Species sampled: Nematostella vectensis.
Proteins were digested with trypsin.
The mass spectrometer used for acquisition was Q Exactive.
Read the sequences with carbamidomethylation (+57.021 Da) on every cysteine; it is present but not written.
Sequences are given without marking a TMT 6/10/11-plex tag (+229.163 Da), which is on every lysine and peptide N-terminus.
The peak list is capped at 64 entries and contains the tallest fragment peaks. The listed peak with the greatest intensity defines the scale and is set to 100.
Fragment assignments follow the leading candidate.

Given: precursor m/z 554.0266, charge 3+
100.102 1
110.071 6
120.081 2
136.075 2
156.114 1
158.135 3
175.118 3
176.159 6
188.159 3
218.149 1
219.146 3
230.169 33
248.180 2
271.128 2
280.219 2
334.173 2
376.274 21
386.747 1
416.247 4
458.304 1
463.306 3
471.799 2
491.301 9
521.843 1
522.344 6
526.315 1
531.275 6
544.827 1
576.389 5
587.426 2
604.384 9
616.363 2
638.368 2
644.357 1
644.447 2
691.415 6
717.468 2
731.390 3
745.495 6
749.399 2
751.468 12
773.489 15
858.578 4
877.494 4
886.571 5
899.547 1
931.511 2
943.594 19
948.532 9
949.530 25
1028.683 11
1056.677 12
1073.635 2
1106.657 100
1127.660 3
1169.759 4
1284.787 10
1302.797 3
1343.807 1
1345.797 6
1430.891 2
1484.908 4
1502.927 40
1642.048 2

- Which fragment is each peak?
  376.274 y(1) +K; 491.301 y(2) +D; 604.384 y(3) +I; 717.468 y(4) +I; 1073.635 y(8); 587.426 b(1) +K; 644.447 b(2) +G; 773.489 b(3) +E; 886.571 b(4) +L; 943.594 b(5) +G; 1056.677 b(6) +I; 1169.759 b(7) +I; 1284.787 b(8) +D; 745.495 a(3); 858.578 a(4); 1028.683 a(6); 230.169 tag ion

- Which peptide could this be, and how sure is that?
  KGELGIIDK 0.99

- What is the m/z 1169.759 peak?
  Assignment for m/z 1169.759: b(7), i.e. the first 7 residues (KGELGII), charge 1+.

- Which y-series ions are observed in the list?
  y1, y2, y3, y4 and y8.

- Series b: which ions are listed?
  b1, b2, b3, b4, b5, b6, b7 and b8.

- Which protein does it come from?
  3'(2'),5'-bisphosphate nucleotidase 1 (NEMVEDRAFT_v1g210710, A7SDS6), residues 32 to 40.